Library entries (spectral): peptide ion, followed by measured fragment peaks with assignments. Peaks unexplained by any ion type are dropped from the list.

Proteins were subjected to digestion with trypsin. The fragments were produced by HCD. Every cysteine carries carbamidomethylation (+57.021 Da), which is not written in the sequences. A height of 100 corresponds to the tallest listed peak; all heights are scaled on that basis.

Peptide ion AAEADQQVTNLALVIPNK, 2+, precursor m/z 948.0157
143.082	16	b2
147.112	2	y1
201.087	4	int. AE
201.123	9	int. VT
212.103	16	int. PN
228.134	2	int. QV
244.093	4	int. DQ
244.130	4	a3
261.156	9	y2
272.122	17	b3
315.128	3	int. ADQ
315.163	3	a4
340.197	3	y3-H2O
341.182	5	y3-NH3
343.160	3	b4
358.208	100	y3
372.151	3	int. DQQ
400.221	3	int. TNLA
443.185	4	int. ADQQ
458.190	3	b5
471.291	35	y4
568.231	3	b6-H2O
570.360	3	y5
586.252	4	b6
683.453	5	y6
714.311	10	b7
754.485	9	y7
813.372	5	b8
867.564	3	y8
981.617	4	y9
1082.659	21	y10
1181.728	10	y11
1292.759	4	y12-NH3
1309.776	11	y12
Match confidence: 99%